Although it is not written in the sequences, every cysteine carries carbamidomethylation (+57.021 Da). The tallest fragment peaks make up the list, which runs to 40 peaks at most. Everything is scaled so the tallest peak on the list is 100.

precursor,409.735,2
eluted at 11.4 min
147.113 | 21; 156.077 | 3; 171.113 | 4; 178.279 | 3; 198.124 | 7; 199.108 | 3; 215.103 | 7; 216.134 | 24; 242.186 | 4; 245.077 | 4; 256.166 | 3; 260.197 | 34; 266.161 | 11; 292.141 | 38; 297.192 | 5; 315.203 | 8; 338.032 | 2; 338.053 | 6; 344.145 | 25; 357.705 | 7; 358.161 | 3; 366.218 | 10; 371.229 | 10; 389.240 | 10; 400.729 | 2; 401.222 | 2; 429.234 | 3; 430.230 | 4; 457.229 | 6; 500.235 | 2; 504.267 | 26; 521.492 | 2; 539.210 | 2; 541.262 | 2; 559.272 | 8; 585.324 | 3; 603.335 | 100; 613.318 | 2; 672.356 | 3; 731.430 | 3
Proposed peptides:
  SKVDELK, 99%
Modified residues: none
Calculated mass: 817.4545 Da
Share of listed intensity explained: 81%
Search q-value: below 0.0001
Measured neutral mass: 817.455 Da
Assigned peaks: 147.113 y1+; 198.124 b2-H2O+; 199.108 b2-NH3+; 215.103 internal VD; 216.134 b2+; 242.186 y2-H2O+; 245.077 internal DE; 260.197 y2+; 297.192 b3-H2O+; 315.203 b3+; 344.145 internal VDE; 357.705 y6-NH3++; 358.161 internal DEL; 366.218 y6++; 371.229 y3-H2O+; 389.240 y3+; 400.729 precursor-H2O++; 401.222 precursor-NH3++; 430.230 b4+; 457.229 internal VDEL; 504.267 y4+; 541.262 b5-H2O+; 559.272 b5+; 585.324 y5-H2O+; 603.335 y5+; 672.356 b6+; 731.430 y6+

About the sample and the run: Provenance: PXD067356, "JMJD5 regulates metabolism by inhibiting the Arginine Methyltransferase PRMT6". The study's record names Homo sapiens and Mus musculus. PAC digest on HILIC beads (KingFisher) with trypsin; nanoLC on 25 cm Aurora C18 column, 70 min gradient; Orbitrap Fusion Lumos, DIA mode (45 windows). The sample: genotype: JMJD5 wild type. The digest was prepared with trypsin. The instrument was Orbitrap Fusion Lumos, and the fragmentation method was HCD.